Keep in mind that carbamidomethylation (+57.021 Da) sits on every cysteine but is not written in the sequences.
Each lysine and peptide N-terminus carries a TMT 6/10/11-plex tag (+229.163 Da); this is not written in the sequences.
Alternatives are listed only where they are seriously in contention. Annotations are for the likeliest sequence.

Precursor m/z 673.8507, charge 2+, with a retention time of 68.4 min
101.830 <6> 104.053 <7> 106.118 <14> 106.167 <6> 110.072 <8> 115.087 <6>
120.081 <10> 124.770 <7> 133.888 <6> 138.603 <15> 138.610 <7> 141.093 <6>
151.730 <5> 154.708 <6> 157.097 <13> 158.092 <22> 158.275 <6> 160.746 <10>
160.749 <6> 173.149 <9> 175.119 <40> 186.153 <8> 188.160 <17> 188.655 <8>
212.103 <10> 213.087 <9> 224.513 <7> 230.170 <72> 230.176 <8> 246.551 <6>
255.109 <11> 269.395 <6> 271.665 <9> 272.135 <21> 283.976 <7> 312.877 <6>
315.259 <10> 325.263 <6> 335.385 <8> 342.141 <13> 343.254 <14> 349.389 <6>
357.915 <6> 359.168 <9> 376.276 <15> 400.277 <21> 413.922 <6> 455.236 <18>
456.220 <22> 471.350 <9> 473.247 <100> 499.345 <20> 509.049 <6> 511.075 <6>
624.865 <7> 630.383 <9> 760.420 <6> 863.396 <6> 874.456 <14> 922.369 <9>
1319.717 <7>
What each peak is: y(1) +R 175.119, y(4) +PSN 473.247, b(1) +L 343.254, b(2) +G 400.277, b(3) +V 499.345, b(4) +M 630.383, b(6) +ED 874.456, y(1)-NH3 158.092, y(2)-NH3 272.135, y(4)-H2O 455.236, y(4)-NH3 456.220, a(1) 315.259, a(3) 471.350, GV internal 157.097, DP internal 213.087, imm M 104.053, cleaved tag 230.170
Leading candidate: LGVMEDPSNR
Estimated confidence: firm
Matched intensity: 54%; Bond coverage: 6 of 9; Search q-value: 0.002; Source protein: Heat shock protein 83 (Gp93, Q9VAY2); Observed mass: 1345.687 Da; Order not shown by the fragments: E5-D6, P7-N9

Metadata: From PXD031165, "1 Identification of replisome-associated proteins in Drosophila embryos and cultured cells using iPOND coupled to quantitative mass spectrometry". Organism: Drosophila melanogaster. Sample conditions: material: whole embryos; time: 3-5 h after egg laying (post-MZT); extract: iPOND streptavidin pull-down of EdU-labelled nascent chromatin; multiplexed conditions: EdU pulse and thymidine chase replicates. Digestion protease: trypsin. Frag. method: HCD.